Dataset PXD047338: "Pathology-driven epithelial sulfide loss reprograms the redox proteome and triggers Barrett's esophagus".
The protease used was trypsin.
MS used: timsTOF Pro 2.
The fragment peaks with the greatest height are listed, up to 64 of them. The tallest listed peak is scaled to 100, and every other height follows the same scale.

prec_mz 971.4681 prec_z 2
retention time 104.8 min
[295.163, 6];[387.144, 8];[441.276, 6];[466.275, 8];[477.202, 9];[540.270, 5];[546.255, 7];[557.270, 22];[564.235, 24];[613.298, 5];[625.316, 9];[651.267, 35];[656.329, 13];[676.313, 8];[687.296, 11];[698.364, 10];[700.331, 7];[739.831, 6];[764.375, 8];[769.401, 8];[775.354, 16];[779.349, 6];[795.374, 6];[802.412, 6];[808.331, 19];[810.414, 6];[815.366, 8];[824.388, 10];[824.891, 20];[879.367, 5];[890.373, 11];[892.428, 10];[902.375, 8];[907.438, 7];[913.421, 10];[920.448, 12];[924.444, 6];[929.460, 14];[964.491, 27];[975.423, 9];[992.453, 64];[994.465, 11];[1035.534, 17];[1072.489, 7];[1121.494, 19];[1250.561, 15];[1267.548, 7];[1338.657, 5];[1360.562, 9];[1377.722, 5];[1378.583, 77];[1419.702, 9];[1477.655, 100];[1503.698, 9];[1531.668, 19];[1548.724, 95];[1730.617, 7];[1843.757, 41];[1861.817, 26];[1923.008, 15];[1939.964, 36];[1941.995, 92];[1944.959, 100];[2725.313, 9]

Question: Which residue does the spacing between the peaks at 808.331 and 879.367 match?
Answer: The gap equals 71.036 and corresponds to alanine (A), which has a residue mass of 71.037.

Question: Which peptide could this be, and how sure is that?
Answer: QGQYSPM[Oxidation]AIEEQVAVIY (0.95)

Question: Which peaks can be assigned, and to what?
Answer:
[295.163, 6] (y2);[387.144, 8] (n/a);[441.276, 6] (n/a);[466.275, 8] (n/a);[477.202, 9] (b4);[540.270, 5] (n/a);[546.255, 7] (n/a);[557.270, 22] (n/a);[564.235, 24] (b5);[613.298, 5] (n/a);[625.316, 9] (n/a);[651.267, 35] (n/a);[656.329, 13] (n/a);[676.313, 8] (n/a);[687.296, 11] (internal PM[Oxidation]AIEE);[698.364, 10] (n/a);[700.331, 7] (n/a);[739.831, 6] (n/a);[764.375, 8] (n/a);[769.401, 8] (n/a);[775.354, 16] (n/a);[779.349, 6] (n/a);[795.374, 6] (n/a);[802.412, 6] (n/a);[808.331, 19] (b7);[810.414, 6] (n/a);[815.366, 8] (b8-CH4SO);[824.388, 10] (n/a);[824.891, 20] (n/a);[879.367, 5] (b8);[890.373, 11] (n/a);[892.428, 10] (n/a);[902.375, 8] (n/a);[907.438, 7] (n/a);[913.421, 10] (n/a);[920.448, 12] (n/a);[924.444, 6] (n/a);[929.460, 14] (n/a);[964.491, 27] (n/a);[975.423, 9] (b9-NH3);[992.453, 64] (b9);[994.465, 11] (n/a);[1035.534, 17] (n/a);[1072.489, 7] (n/a);[1121.494, 19] (b10);[1250.561, 15] (n/a);[1267.548, 7] (n/a);[1338.657, 5] (n/a);[1360.562, 9] (b12-H2O);[1377.722, 5] (n/a);[1378.583, 77] (b12);[1419.702, 9] (n/a);[1477.655, 100] (b13);[1503.698, 9] (n/a);[1531.668, 19] (b14-NH3);[1548.724, 95] (b14);[1730.617, 7] (n/a);[1843.757, 41] (n/a);[1861.817, 26] (n/a);[1923.008, 15] (n/a);[1939.964, 36] (n/a);[1941.995, 92] (n/a);[1944.959, 100] (n/a);[2725.313, 9] (n/a)

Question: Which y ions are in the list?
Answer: y2.

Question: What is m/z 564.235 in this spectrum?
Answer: The peak at m/z 564.235 is assigned to b5, which represents the first 5 residues (QGQYS), charge 1+.

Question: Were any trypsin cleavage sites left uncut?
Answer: Missed cleavages: none.